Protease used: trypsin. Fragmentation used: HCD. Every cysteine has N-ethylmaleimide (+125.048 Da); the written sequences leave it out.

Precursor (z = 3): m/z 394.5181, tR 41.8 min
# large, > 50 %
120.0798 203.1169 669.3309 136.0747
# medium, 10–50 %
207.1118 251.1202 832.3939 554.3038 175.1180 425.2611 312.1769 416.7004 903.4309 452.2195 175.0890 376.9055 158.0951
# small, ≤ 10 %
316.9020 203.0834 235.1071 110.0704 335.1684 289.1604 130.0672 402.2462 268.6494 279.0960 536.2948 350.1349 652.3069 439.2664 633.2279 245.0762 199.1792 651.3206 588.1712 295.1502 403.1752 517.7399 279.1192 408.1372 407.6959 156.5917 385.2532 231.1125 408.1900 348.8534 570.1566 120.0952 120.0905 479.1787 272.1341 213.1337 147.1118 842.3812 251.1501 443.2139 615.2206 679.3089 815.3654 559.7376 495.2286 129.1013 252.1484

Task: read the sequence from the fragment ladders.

For precursor m/z 394.5181 and charge 3+: neutral mass 1180.532 Da.

y ladder (C-terminus first), start = water + proton (19.018):
y1 175.1180: +156.1002 = R
y2 312.1769: +137.0589 = H
y3 425.2611: +113.0842 = L/I
y4 554.3038: +129.0427 = E
y5 669.3309: +115.0271 = D
y6 832.3939: +163.0630 = Y
y7 903.4309: +71.0370 = A
Delta (MH+ - last y): 278.11 = possibly D + Y, or F + M (order not shown)

Result: <278.11>AYDELHR, incomplete where a mass is shown. Mass does not tell L from I, so L stands for either.

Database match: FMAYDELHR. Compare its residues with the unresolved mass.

FM accounts for the 278.11 gap (calc. 278.109).
The peptide's calculated mass is 1180.534 Da.

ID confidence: 99%
Labelled peaks:
110.07: immonium H
120.08: immonium F
136.07: immonium Y
156.59: y2^2
175.09: internal MA-CO
175.12: y1
203.08: internal MA
207.11: internal AY-CO
213.13: y3^2
235.11: internal AY
245.08: internal DE
251.12: a2
251.15: internal LH
268.65: y4-H2O^2
279.10: internal YD
279.12: b2
295.15: y2-NH3
312.18: y2
335.17: y5^2
350.13: internal AYD
407.70: y6-H2O^2
408.14: internal YDE
408.19: y6-NH3^2
416.70: y6^2
425.26: y3
443.21: y7-H2O^2
452.22: y7^2
479.18: internal AYDE
517.74: y8^2
536.29: y4-H2O
554.30: y4
651.32: y5-H2O
652.31: y5-NH3
669.33: y5
815.37: y6-NH3
832.39: y6
903.43: y7